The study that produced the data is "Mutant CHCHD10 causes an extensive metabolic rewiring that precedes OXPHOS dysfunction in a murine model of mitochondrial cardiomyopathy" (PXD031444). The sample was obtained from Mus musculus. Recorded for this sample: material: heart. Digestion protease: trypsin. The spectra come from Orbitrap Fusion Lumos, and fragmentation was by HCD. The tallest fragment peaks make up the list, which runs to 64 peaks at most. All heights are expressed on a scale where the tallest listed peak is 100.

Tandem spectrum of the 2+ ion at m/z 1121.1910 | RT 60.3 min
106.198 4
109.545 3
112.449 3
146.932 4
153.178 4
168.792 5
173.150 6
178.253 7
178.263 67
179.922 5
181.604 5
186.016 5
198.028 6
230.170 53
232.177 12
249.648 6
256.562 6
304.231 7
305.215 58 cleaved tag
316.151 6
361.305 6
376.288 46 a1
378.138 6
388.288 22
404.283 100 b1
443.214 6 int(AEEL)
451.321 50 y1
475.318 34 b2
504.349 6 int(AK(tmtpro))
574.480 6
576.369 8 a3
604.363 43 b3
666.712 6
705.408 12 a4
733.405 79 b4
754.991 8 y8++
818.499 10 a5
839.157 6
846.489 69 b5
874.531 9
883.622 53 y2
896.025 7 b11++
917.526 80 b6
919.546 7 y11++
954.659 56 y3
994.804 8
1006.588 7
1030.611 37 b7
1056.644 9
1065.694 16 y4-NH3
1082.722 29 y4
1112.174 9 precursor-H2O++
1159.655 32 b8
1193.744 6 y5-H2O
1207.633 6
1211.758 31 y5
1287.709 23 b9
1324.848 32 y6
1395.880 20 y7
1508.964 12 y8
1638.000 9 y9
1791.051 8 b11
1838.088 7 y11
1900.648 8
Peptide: (tmtpro)-VAEELALEQAK(tmtpro)K(tmtpro) (confidence 99%)
Modified residues: a TMTpro tag on the N-terminus, a TMTpro tag on K11 and a TMTpro tag on K12; Matched intensity: 76%; Cleavages seen: 11 of 11; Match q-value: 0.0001; Protein: MICOS complex subunit Mic19 (Chchd3, Q9CRB9); Taxon: Mus musculus